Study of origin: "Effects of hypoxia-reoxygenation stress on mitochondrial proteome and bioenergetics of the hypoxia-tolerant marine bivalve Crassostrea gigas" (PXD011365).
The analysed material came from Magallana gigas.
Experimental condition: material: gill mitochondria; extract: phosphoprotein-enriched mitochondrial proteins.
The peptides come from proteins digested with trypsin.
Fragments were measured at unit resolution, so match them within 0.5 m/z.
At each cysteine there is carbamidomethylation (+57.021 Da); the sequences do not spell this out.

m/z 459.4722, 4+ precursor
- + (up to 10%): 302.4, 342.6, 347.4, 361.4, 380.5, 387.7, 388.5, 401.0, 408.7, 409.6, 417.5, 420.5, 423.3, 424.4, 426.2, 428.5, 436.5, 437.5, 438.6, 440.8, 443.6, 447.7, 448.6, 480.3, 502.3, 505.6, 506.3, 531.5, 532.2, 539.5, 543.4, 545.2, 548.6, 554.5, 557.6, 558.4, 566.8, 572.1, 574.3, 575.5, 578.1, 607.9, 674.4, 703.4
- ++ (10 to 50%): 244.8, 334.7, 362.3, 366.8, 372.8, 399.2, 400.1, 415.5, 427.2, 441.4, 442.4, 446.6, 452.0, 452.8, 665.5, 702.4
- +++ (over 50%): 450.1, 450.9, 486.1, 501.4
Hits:
#1 ELHPDKNPGDEDANKR, 0.99
PTMs: none
Chemical formula: C75H119N25O29
Calculated mass: 1833.8606 Da
Backbone bonds with an ion: 6 of 15
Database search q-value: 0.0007
Peaks accounted for: y4++ 244.8, y7++ 424.4, y8++ 452.8, y9++ 501.4, y9+++ 334.7, y10++ 558.4, y10+++ 372.8, y13+++ 486.1, b12+++ 450.1, y3-H2O+ 399.2, b6-H2O+ 702.4, b12-H2O++ 665.5, y6++ or y10-H2O+++ 366.8